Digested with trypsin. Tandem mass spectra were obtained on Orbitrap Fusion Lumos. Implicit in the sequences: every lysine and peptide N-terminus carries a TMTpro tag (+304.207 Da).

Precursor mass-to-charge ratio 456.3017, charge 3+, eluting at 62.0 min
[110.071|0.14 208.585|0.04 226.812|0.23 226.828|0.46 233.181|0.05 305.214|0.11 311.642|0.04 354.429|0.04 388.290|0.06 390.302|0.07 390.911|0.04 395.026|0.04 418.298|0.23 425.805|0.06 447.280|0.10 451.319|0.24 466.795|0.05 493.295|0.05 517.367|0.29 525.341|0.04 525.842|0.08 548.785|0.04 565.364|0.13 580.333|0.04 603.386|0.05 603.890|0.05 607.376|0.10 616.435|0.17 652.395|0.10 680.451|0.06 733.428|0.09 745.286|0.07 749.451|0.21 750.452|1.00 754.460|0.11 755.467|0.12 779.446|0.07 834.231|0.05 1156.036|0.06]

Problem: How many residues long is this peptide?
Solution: A total of 7 residues.

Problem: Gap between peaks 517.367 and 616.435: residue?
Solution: Observed difference: 99.068. Matching residue: valine (V). Residue mass: 99.068.

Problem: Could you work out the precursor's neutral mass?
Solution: A neutral mass of 1365.883 Da follows from (m/z − 1.00728) × 3.

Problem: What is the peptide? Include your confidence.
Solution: LVVVSNK
Assignment confidence: 98%

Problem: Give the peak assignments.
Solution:
* 305.214 = cleaved tag
* 390.302 = a1
* 418.298 = b1
* 451.319 = y1
* 466.795 = y6-NH3²⁺
* 517.367 = b2
* 565.364 = y2
* 616.435 = b3
* 652.395 = y3